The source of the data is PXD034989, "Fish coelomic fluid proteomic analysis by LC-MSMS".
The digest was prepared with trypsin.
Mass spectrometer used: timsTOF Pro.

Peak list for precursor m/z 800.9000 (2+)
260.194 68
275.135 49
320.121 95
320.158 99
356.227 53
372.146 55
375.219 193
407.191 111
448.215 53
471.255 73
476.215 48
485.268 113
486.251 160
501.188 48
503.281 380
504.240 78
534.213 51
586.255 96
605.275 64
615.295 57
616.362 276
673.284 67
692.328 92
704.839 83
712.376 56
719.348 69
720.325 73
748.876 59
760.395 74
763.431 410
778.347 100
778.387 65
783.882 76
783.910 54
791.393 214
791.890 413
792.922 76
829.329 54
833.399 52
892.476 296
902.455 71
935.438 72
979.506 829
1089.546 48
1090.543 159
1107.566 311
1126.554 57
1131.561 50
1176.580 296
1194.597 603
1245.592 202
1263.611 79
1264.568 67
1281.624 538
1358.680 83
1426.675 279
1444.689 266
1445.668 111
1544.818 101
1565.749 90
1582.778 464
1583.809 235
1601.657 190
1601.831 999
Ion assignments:
260.194 → y2
320.158 → b3
375.219 → y3
407.191 → b4
476.215 → b5-18
485.268 → y4-18
486.251 → y4-17
503.281 → y4
504.240 → FIQD internal
616.362 → y5
763.431 → y6
791.890 → parent-18^2+
892.476 → y7
979.506 → y8
1089.546 → y9-18
1090.543 → y9-17
1107.566 → y9
1176.580 → y10-18
1194.597 → y10
1263.611 → y11-18
1281.624 → y11
1426.675 → y12-18
1444.689 → y12
Match: GVYSSQSEFIQDLK
Chance of being right: 0.99
Modifications: none | Elemental formula: C71H109N17O25 | Monoisotopic mass: 1599.7781 Da | Precursor mass error: +4.6 ppm | Share of listed intensity explained: 56% | Backbone bonds with an ion: 11 of 13 | Order taken from the database: G1-V2, L13-K14